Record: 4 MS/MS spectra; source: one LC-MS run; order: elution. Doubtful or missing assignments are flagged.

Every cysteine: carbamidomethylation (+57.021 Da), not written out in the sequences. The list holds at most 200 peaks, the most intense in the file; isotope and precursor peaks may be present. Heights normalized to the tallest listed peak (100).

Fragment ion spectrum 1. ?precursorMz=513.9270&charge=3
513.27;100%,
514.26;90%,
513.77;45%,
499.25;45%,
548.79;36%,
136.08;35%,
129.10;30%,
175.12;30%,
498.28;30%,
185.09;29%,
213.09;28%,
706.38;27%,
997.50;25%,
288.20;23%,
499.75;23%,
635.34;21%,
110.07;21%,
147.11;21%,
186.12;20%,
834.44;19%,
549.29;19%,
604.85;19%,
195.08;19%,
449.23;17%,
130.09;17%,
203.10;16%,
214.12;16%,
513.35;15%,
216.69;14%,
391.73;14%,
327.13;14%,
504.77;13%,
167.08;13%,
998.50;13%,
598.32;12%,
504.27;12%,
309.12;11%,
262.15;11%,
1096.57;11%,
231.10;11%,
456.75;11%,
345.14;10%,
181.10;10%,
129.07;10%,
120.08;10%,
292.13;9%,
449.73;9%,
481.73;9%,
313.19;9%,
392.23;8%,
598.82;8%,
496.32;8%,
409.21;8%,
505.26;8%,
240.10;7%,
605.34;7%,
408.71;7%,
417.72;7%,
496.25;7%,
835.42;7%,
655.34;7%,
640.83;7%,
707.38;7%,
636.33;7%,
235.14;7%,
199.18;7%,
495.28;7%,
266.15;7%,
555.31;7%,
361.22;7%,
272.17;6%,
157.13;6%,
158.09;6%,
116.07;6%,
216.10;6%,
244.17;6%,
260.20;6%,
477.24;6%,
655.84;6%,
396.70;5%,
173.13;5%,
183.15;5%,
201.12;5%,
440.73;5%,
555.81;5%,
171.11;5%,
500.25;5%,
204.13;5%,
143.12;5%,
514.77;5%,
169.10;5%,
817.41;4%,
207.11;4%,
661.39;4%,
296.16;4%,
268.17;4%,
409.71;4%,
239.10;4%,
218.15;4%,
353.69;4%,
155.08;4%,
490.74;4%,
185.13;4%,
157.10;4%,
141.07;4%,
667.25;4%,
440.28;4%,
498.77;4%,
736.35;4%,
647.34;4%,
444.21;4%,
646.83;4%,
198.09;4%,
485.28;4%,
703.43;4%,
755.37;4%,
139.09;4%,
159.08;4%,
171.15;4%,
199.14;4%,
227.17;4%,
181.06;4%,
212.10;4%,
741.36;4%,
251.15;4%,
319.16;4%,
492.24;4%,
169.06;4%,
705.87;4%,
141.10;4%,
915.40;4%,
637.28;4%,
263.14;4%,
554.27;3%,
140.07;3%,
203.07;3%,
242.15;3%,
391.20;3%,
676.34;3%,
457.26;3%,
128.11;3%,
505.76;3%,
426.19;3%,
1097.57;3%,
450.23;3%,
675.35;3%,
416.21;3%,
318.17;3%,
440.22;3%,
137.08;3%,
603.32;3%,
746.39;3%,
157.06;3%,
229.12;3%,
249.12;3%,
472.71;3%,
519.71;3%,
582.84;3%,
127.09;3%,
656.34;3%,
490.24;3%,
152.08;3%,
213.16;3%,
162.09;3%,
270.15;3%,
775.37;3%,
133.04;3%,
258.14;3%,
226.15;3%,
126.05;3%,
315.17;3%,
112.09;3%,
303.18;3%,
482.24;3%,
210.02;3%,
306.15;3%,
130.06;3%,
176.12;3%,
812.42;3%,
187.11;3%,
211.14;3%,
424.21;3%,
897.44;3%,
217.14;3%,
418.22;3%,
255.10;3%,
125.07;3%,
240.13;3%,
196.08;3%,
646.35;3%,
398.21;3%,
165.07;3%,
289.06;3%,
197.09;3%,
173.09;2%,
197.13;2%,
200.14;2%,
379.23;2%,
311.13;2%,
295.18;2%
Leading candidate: (ac)-STNVVYQAHHVSR 85%
Assignments: 175.12 = y1 +R; 262.15 = y2 +S; 361.22 = y3 +V; 498.28 = y4 +H; 635.34 = y5 +H; 318.17 = y5(2+); 706.38 = y6 +A; 353.69 = y6(2+); 834.44 = y7 +Q; 417.72 = y7(2+); 997.50 = y8 +Y; 499.25 = y8(2+); 1096.57 = y9 +V; 548.79 = y9(2+); 598.32 = y10(2+) +V; 655.34 = y11(2+) +N; 705.87 = y12(2+) +T; 231.10 = b2 +(ac)-ST; 345.14 = b3 +N; 444.21 = b4 +V; 158.09 = y1-17; 817.41 = y7-17; 408.71 = y7-18(2+); 409.21 = y7-17(2+); 490.24 = y8-18(2+); 490.74 = y8-17(2+); 646.83 = y11-17(2+); 213.09 = b2-18; 327.13 = b3-18; 426.19 = b4-18; 203.10 = a2; 416.21 = a4; 169.10 = internal VS-18; 171.15 = internal VV-28; 186.12 = internal NV-28; 187.11 = internal VS; 198.09 = internal TN-18; 199.14 = internal VV; 214.12 = internal NV; 216.10 = internal TN; 235.14 = internal VY-28; 263.14 = internal VY; 292.13 = internal YQ; 313.19 = internal NVV; 315.17 = internal TNV; 391.20 = internal VYQ; 110.07 = imm(H); 112.09 = imm(R-17); 136.08 = imm(Y); 137.08 = imm(Y) iso1; 409.71 = y7-17(2+) iso1; 418.22 = y7(2+) iso1; 499.75 = y8(2+) iso1; 549.29 = y9(2+) iso1; 647.34 = y11-17(2+) iso1; 655.84 = y11(2+) iso1; 656.34 = y11(2+) iso2; 707.38 = y6 iso1; 998.50 = y8 iso1; 1097.57 = y9 iso1

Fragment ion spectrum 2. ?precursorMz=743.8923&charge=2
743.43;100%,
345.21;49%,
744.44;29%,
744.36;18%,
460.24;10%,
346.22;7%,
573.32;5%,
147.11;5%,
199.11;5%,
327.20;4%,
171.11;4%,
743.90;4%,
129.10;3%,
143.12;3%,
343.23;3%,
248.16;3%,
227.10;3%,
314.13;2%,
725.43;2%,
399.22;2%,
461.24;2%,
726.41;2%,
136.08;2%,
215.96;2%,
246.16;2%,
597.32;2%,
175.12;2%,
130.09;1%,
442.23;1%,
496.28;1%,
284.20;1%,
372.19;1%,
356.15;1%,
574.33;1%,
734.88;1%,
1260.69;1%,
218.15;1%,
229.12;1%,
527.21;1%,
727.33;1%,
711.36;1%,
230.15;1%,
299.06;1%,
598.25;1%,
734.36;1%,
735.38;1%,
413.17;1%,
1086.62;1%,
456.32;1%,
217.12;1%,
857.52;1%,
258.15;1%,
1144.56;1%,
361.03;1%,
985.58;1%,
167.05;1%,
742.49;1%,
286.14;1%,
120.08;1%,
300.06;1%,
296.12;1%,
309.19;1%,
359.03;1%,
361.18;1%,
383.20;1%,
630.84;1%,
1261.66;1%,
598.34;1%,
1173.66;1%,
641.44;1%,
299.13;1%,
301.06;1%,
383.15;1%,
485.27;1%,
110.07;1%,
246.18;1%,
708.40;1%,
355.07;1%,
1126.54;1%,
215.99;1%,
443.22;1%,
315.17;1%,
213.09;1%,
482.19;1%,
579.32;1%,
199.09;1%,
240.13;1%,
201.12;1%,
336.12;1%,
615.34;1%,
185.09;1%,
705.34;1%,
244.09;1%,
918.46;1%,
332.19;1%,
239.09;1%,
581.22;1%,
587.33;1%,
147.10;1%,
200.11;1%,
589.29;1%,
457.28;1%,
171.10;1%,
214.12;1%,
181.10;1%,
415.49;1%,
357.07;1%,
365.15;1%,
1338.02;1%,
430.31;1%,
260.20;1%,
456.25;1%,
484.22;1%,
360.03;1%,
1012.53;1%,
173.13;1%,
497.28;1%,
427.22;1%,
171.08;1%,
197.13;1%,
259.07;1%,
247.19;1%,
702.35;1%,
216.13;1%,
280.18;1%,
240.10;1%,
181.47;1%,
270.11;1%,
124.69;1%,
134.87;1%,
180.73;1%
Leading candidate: (+26)-EASSTQDTGKLPVK 85%
Assignments: 147.11 = y1 +K; 246.18 = y2 +V; 343.23 = y3 +P; 456.32 = y4 +L; 641.44 = y6 +GK; 857.52 = y8 +DT; 985.58 = y9 +Q; 1086.62 = y10 +T; 1173.66 = y11 +S; 587.33 = y11(2+); 1260.69 = y12 +S; 630.84 = y12(2+); 227.10 = b2 +(+26)-EA; 314.13 = b3 +S; 1144.56 = b11; 129.10 = y1-18; 130.09 = y1-17; 296.12 = b3-18; 383.15 = b4-18; 1126.54 = b11-18; 199.11 = a2; 286.14 = a3; 734.88 = parent-18(2+); 743.90 = parent(2+); 200.11 = a2 iso1; 735.38 = parent-18(2+) iso1

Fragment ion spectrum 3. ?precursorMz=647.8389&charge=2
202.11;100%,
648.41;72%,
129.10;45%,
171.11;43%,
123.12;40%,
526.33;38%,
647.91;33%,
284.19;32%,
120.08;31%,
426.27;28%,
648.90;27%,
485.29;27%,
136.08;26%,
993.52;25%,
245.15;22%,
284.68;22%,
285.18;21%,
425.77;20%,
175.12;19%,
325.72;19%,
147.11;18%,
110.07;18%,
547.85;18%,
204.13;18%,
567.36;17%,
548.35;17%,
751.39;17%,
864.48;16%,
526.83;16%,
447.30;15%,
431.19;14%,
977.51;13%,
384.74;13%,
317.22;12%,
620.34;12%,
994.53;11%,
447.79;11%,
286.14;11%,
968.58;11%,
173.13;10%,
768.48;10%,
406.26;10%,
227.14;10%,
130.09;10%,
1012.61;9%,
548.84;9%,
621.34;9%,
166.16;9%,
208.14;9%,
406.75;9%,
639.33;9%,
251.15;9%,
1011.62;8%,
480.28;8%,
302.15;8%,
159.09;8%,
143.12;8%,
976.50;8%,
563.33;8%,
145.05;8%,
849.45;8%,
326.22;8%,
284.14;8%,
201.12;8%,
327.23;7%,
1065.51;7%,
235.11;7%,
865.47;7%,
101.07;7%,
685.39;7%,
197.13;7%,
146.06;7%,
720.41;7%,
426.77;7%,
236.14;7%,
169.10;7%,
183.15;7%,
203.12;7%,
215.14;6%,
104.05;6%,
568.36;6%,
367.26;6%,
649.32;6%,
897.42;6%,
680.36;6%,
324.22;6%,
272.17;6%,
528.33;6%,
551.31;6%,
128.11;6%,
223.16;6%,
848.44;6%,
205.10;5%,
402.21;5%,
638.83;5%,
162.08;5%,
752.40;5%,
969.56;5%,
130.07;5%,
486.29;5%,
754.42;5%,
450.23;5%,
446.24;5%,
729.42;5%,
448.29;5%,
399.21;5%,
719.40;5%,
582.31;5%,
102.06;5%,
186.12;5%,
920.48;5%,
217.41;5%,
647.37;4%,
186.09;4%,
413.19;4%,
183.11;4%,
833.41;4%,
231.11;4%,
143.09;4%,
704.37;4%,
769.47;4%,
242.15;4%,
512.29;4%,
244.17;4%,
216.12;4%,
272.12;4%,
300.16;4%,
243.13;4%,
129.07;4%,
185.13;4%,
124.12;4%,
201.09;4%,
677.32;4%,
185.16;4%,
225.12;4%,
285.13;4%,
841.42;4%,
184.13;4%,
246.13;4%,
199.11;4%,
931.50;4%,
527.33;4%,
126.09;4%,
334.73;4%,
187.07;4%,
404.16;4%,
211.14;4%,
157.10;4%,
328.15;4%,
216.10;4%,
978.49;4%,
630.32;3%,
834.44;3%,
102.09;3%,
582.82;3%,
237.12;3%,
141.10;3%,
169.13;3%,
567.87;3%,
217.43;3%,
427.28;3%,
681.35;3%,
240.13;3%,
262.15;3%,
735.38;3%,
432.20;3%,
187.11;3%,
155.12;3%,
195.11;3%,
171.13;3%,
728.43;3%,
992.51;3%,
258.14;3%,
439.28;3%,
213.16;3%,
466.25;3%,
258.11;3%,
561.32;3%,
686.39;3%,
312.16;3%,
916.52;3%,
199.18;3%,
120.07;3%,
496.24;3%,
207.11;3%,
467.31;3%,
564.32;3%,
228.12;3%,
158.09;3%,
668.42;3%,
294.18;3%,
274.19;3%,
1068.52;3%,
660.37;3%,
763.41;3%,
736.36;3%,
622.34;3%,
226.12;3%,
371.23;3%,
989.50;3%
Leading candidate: (ac)-MKEIAEAYLGK 85%
Assignments: 147.11 = y1 +K; 204.13 = y2 +G; 317.22 = y3 +L; 480.28 = y4 +Y; 551.31 = y5 +A; 680.36 = y6 +E; 751.39 = y7 +A; 864.48 = y8 +I; 993.52 = y9 +E; 561.32 = y10(2+) +K; 302.15 = b2 +(ac)-MK; 431.19 = b3 +E; 129.10 = y1-18; 130.09 = y1-17; 186.12 = y2-18; 187.11 = y2-17; 976.50 = y9-17; 284.14 = b2-18; 285.13 = b2-17; 413.19 = b3-18; 146.06 = a1; 638.83 = parent-18(2+); 639.33 = parent-17(2+); 102.06 = imm(E); 104.05 = imm(M); 136.08 = imm(Y); 432.20 = b3 iso1; 752.40 = y7 iso1

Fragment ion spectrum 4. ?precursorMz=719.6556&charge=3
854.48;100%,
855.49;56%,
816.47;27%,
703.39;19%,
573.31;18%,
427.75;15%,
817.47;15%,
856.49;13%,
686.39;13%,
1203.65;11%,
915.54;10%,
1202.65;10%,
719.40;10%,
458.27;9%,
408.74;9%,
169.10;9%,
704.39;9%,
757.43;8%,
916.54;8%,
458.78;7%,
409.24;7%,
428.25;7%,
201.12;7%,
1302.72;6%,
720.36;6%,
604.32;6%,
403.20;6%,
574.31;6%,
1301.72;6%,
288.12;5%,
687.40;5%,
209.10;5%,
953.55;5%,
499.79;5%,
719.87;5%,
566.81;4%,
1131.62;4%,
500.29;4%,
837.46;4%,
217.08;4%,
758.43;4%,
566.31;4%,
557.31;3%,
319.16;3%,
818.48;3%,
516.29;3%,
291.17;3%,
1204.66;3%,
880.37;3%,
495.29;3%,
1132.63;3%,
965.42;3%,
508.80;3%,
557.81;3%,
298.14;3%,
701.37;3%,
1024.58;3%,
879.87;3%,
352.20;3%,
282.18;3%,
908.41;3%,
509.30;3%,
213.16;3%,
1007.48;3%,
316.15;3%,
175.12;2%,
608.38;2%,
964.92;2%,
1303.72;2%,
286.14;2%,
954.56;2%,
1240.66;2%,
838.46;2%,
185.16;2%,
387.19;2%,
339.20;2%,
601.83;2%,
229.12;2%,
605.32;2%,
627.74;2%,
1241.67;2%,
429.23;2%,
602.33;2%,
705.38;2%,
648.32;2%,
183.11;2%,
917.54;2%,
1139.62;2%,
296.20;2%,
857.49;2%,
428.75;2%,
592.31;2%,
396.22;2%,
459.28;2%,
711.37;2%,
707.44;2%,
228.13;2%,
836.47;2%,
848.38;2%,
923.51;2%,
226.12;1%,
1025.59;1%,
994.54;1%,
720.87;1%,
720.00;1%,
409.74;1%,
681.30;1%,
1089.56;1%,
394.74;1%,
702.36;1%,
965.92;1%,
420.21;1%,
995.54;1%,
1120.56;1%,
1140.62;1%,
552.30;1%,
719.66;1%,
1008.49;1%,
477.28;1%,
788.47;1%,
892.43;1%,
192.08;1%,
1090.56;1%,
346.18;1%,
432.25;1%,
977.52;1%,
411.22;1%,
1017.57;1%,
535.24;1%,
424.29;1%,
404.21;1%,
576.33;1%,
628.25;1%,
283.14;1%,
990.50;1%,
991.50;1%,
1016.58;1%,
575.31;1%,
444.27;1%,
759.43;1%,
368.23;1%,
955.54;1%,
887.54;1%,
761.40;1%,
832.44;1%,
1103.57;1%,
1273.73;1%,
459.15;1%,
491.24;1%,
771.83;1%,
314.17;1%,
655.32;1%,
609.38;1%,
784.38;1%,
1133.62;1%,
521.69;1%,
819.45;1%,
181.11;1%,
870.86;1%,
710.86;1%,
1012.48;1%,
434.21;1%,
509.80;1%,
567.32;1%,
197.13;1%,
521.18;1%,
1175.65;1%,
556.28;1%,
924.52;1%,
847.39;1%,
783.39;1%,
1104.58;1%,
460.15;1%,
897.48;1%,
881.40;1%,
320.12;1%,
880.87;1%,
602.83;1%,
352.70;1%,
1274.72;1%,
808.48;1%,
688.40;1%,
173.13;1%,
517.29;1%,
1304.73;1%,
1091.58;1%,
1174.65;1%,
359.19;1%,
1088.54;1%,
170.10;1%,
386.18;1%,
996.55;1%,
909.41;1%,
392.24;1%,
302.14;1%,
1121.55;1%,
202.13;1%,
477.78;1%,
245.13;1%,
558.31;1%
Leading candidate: DLGLSESGEDVNAAILDESGK and a calcium ion in place of two protons (+37.947 Da), position not fixed by the fragments 40%
Assignments: 291.17 = y3 +SGK; 420.21 = y4 +E; 535.24 = y5 +D; 648.32 = y6 +L; 761.40 = y7 +I; 832.44 = y8 +A; 771.83 = y15(2+); 879.87 = y17(2+) +SE; 964.92 = y19(2+) +GL; 229.12 = b2 +DL; 286.14 = b3 +G; 316.15 = y6-17(2+); 870.86 = y17-18(2+); 201.12 = a2; 719.66 = parent(3+); 202.13 = a2 iso1; 720.00 = parent(3+) iso1; 880.37 = y17(2+) iso1; 880.87 = y17(2+) iso2; 965.42 = y19(2+) iso1; 965.92 = y19(2+) iso2

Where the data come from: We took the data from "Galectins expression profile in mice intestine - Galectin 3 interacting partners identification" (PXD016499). Species: Mus musculus. Sample details: strain: C57BL/6; material: jejunum enterocytes. The proteins underwent trypsin digestion. The peptide ions were fragmented by HCD.